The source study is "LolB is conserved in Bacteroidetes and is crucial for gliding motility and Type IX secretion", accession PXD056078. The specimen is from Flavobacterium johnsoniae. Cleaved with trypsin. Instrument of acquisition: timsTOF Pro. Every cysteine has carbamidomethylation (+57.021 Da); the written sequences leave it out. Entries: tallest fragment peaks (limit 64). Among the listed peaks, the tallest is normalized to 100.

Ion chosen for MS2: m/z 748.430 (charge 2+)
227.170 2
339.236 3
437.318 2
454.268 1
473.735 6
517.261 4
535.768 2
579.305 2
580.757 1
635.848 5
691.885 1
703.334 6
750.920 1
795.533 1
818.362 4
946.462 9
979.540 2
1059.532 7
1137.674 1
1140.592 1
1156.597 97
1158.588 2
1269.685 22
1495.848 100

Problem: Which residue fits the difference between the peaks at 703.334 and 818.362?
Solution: Gap: 115.028 | Match: aspartate (D) | Residue mass: 115.027

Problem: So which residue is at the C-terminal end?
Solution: R, that is, arginine.

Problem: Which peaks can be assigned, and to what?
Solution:
703.334  y6
818.362  y7
946.462  y8
473.735  y8++
1059.532  y9
1156.597  y10
1269.685  y11
691.885  y12++
437.318  b4
1495.848  precursor
454.268  PIKD internal

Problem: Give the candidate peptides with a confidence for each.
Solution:
1) LIIPIKDGENIDR 0.99

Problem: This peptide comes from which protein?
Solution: Small ribosomal subunit protein bS21 (rpsU, A5FIL0), residues 2 to 14.